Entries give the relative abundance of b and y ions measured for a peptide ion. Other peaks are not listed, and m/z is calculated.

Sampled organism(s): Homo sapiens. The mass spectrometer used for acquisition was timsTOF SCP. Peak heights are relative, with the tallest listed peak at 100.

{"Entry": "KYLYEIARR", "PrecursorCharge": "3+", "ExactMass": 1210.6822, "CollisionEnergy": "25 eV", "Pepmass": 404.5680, "peaks": [[258.174,36.2,"y(4)++"],[331.220,27.2,"y(2)"],[402.257,32.2,"y(3)"],[404.227,74.2,"y(6)++"],[405.723,3.4,"b(6)++"],[460.769,60.4,"y(7)++"],[515.341,49.3,"y(4)"],[542.301,100.0,"y(8)++"],[644.384,15.1,"y(5)"],[697.356,27.9,"b(5)"],[807.447,48.3,"y(6)"],[920.531,15.8,"y(7)"]]}

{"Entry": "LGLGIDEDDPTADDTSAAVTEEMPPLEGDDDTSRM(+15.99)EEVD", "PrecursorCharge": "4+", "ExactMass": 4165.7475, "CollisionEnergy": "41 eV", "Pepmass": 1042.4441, "peaks": [[454.302,72.4,"b(5)"],[569.329,78.1,"b(6)"],[692.762,85.8,"y(12)++"],[813.399,55.2,"b(8)"],[910.878,100.0,"y(16)++"],[1384.517,48.6,"y(12)"]]}

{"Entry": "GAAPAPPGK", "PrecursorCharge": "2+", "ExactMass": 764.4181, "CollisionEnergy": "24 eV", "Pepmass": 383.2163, "peaks": [[301.187,60.4,"y(3)"],[398.240,100.0,"y(4)"],[465.246,63.8,"b(6)"],[469.277,62.9,"y(5)"],[566.330,70.7,"y(6)"],[637.367,45.7,"y(7)"]]}

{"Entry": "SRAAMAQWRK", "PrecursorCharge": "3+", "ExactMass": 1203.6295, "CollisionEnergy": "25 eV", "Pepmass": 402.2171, "peaks": [[315.178,67.6,"b(3)"],[386.215,83.8,"b(4)"],[489.293,100.0,"y(3)"],[517.255,60.9,"b(5)"],[588.292,38.1,"b(6)"],[688.389,84.8,"y(5)"],[716.351,74.3,"b(7)"]]}

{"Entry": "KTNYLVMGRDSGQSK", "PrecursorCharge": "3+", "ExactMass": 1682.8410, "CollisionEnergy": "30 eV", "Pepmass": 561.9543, "peaks": [[417.707,97.4,"y(8)++"],[483.227,79.3,"y(9)++"],[532.761,67.2,"y(10)++"],[589.303,96.5,"y(11)++"],[589.803,100.0,"b(10)++"],[621.284,76.7,"y(6)"],[670.835,37.1,"y(12)++"],[719.409,38.8,"b(6)"],[769.375,51.7,"b(14)++"],[778.380,72.4,"y(14)++"],[965.447,50.0,"y(9)"],[1064.515,61.2,"y(10)"]]}